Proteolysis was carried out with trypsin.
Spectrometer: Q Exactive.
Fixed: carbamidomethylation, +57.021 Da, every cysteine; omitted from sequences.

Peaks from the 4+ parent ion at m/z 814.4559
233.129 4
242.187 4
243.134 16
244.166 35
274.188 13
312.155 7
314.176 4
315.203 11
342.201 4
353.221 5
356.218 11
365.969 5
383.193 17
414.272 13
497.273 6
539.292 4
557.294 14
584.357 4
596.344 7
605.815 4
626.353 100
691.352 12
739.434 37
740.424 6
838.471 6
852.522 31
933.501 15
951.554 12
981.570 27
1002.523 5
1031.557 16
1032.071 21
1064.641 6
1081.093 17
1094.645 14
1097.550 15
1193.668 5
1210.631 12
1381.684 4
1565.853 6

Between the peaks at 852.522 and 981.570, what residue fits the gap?
A difference of 129.048 is observed; it matches glutamate (E), residue mass 129.043.

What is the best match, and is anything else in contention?
1) AEIKDPENTVIIELKDGPVVIELLPDVAPK (confidence 99%)

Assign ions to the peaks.
y6 626.35 | y7 739.43 | y2 244.17 | y8 852.52 | y9 981.57 | b7-H2O++ 383.19 | b20++ 1081.09 | internal EI 243.13 | b19++ 1031.56 | b10 1097.55 | b17++ 933.50 | b5 557.29 | y10 1094.65 | y4 414.27 | b11 1210.63 | internal IIE 356.22 | y3 315.20 | internal PDV 312.16 | b15-H2O++ 838.47 | b14 1565.85 | internal GPVV 353.22 | b11++ 605.82 | internal IK 242.19 | b3 314.18 | internal VIE 342.20

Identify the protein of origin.
Peptidyl-prolyl cis-trans isomerase (Pden_1917, A1B3B7), residues 2 to 31.

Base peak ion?
m/z 626.353 is y6: the last 6 residues (PDVAPK), charge 1+.